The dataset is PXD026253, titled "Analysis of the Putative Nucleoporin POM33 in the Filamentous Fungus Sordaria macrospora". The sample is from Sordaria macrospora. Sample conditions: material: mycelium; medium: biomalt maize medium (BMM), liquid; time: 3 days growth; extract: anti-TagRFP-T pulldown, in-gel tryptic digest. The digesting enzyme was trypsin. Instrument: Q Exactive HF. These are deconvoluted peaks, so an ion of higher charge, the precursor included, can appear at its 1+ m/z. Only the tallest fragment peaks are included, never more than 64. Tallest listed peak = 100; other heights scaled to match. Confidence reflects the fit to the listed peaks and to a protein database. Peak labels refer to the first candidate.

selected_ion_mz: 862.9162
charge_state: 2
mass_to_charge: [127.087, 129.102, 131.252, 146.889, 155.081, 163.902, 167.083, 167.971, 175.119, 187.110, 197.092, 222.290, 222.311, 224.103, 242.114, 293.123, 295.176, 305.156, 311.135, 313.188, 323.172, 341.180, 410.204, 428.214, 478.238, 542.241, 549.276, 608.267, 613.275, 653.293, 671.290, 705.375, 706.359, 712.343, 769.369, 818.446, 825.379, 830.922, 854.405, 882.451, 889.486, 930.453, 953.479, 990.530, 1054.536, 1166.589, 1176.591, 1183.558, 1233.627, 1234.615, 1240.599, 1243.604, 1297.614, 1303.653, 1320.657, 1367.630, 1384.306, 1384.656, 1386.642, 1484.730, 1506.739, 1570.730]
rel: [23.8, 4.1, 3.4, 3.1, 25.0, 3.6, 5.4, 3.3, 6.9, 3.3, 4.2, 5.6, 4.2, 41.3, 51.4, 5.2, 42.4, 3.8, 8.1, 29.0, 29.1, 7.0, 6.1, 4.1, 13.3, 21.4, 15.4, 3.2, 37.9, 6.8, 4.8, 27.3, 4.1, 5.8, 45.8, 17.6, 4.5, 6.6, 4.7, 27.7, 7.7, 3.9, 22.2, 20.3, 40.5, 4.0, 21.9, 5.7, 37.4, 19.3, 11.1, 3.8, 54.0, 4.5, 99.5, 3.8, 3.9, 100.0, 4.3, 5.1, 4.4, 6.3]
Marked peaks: 175.119 -> y1+ +R; 542.241 -> y4+ +GYM(+15.99); 613.275 -> y5+ +A; 712.343 -> y6+ +V; 769.369 -> y7+ +G; 882.451 -> y8+ +L; 953.479 -> y9+ +A; 1054.536 -> y10+ +T; 1183.558 -> y11+ +E; 1297.614 -> y13+ +GG; 1384.656 -> y14+ +S; 1570.730 -> y16+ +SV; 155.081 -> b2+ +GP; 242.114 -> b3+ +S; 341.180 -> b4+ +V; 428.214 -> b5+ +S; 671.290 -> b8+ +GGE; 1240.599 -> b15+; 478.238 -> y4-CH4SO+; 549.276 -> y5-CH4SO+; 818.446 -> y8-CH4SO+; 889.486 -> y9-CH4SO+; 990.530 -> y10-CH4SO+; 1176.591 -> y12-CH4SO+; 1233.627 -> y13-CH4SO+; 1320.657 -> y14-CH4SO+; 1367.630 -> y14-NH3+; 224.103 -> b3-H2O+; 323.172 -> b4-H2O+; 410.204 -> b5-H2O+; 653.293 -> b8-H2O+; 825.379 -> b10-H2O+; 127.087 -> a2+; 313.188 -> a4+; 830.922 -> prec-CH4SO++; 854.405 -> prec-NH3++
Candidate sequences: {"GPSVSGGETALGVAGYM(+15.99)R": "99%"}
Molecular formula: C72H117N21O26S | Monoisotopic mass: 1723.8199 Da | Precursor mass error: -1.2 ppm | Backbone bonds with an ion: 14 of 17 | Observed mass: 1723.818 Da